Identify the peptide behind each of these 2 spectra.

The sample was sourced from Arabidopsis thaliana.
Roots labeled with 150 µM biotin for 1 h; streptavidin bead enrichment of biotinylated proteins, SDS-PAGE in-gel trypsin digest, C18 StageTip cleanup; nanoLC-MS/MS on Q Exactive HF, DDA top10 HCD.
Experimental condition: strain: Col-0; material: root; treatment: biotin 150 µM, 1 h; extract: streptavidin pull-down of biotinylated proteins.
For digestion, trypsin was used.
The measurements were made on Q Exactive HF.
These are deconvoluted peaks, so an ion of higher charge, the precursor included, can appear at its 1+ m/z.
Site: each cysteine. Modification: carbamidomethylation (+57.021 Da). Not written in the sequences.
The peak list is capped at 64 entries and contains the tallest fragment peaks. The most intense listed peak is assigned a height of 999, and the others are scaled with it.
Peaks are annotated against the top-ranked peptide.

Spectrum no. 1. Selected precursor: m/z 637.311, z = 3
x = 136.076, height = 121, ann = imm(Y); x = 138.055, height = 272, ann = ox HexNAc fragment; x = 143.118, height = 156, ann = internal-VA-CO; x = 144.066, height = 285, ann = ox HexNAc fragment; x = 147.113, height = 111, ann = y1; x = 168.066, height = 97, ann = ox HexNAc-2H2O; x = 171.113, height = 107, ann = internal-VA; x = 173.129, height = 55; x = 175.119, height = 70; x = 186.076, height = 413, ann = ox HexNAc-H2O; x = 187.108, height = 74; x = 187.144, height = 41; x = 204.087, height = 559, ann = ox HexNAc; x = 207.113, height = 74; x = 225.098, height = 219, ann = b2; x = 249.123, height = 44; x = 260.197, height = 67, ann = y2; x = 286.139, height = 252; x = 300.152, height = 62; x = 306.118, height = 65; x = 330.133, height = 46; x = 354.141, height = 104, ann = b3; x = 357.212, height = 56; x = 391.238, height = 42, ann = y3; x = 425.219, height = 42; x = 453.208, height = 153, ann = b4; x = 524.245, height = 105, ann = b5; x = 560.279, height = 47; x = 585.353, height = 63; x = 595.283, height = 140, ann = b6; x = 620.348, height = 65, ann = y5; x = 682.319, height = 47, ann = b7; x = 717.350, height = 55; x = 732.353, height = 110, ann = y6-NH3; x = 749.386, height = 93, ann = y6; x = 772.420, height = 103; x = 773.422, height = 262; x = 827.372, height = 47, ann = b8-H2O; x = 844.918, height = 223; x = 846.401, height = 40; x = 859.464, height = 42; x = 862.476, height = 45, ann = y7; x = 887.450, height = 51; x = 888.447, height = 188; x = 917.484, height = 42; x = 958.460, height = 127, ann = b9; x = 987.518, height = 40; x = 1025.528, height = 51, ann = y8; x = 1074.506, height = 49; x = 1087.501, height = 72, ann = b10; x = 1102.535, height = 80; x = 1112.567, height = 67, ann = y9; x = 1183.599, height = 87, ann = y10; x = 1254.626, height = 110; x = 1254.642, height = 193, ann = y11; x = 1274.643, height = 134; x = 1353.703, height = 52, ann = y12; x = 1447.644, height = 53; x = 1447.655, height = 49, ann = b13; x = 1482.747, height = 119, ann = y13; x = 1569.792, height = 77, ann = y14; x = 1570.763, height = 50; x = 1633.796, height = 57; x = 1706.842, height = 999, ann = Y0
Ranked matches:
- HSEVAASYIETQMIK + O-linked sugar of composition HexNAc1 (+203.079 Da) (site open): 90%
Measured neutral mass: 1908.911 Da

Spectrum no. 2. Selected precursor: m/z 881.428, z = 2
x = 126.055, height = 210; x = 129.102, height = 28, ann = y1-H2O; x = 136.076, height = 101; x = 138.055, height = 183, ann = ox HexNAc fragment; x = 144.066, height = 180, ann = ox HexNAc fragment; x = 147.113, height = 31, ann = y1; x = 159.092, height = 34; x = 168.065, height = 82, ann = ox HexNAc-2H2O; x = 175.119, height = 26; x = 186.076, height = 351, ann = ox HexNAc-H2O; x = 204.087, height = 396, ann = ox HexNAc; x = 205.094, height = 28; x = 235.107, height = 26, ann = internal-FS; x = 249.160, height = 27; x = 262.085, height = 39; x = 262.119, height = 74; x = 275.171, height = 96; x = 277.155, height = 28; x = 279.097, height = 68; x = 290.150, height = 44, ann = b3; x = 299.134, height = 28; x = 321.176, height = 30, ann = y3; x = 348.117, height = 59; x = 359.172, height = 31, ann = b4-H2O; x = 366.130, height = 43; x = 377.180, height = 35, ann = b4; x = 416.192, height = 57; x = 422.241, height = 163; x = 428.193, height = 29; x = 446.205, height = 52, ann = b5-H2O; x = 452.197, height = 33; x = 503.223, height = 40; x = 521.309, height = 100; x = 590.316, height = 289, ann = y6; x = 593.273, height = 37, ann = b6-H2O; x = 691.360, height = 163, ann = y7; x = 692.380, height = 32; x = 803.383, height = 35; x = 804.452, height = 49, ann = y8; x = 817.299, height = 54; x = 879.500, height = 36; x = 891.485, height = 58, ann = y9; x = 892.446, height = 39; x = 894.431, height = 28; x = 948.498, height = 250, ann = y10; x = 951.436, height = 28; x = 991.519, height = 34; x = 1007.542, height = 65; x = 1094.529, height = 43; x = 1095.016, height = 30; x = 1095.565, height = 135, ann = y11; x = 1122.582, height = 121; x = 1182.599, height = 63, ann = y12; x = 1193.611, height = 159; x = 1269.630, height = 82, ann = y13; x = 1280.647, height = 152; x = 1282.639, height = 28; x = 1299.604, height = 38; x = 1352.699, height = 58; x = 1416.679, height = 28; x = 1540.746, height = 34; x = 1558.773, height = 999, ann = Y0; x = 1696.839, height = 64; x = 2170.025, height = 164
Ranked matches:
- AAFSSFGSITPTASSK with O-linked sugar of composition HexNAc1 (+203.079 Da) (unlocalised): 90%
Measured neutral mass: 1760.841 Da